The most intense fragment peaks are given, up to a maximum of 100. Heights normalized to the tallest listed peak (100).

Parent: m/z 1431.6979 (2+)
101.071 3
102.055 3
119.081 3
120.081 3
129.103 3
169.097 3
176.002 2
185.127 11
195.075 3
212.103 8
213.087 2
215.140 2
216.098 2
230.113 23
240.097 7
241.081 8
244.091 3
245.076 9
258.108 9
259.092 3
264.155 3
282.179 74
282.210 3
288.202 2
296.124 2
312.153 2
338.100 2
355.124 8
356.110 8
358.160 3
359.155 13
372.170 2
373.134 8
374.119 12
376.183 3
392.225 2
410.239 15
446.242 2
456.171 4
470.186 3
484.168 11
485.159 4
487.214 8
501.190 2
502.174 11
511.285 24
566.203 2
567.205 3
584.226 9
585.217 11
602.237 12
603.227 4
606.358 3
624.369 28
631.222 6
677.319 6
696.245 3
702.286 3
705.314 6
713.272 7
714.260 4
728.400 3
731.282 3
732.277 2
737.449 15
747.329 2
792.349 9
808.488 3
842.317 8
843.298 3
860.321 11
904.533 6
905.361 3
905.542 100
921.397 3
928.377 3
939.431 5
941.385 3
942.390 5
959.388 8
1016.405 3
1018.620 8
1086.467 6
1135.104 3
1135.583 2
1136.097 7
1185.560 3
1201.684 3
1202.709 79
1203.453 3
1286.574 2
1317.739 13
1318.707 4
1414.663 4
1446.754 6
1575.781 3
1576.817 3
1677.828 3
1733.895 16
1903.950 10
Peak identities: Imm-Q = 101.071, Imm-E = 102.055, PA internal = 169.097, y1 = 185.127, b2-H2O = 212.103, b2-NH3 = 213.087, LT internal = 215.140, QD-CO internal = 216.098, b2 = 230.113, QE-H2O internal = 240.097, EE-H2O internal = 241.081, QD internal = 244.091, DE internal = 245.076, QE internal = 258.108, EE internal = 259.092, y2 = 282.179, EQD-H2O internal = 355.124, DEE-H2O internal = 356.110, EEV internal = 358.160, b3 = 359.155, EQD internal = 373.134, DEE internal = 374.119, y3-H2O = 392.225, y3 = 410.239, b4-NH3 = 470.186, b4 = 487.214, QEQD internal = 501.190, EQDE internal = 502.174, y4 = 511.285, b5-H2O = 584.226, b5-NH3 = 585.217, b5 = 602.237, y5-H2O = 606.358, y5 = 624.369, b6-H2O = 713.272, b6-NH3 = 714.260, b6 = 731.282, y6 = 737.449, y7 = 808.488, b7-H2O = 842.317, b7-NH3 = 843.298, b7 = 860.321, y8 = 905.542, b8-H2O = 941.385, b8 = 959.388, b9 = 1016.405, y9 = 1018.620, y11 = 1202.709, y12 = 1317.739, y16 = 1733.895
Call: TQEQDEEVGLGTEEDPSLPALLTQPR(+10)
Confidence in the match: firm
Monoisotopic mass: 2861.3806 Da; Error: +0.2 ppm; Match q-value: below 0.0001; Protein's organism: Homo sapiens; Residues the ladder does not order: T1-Q2, G11-E14, P16-S17

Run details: In terms of species, the sample is from Homo sapiens. enzyme=trypsin. Fragmentation by HCD; spectra measured on Q Exactive.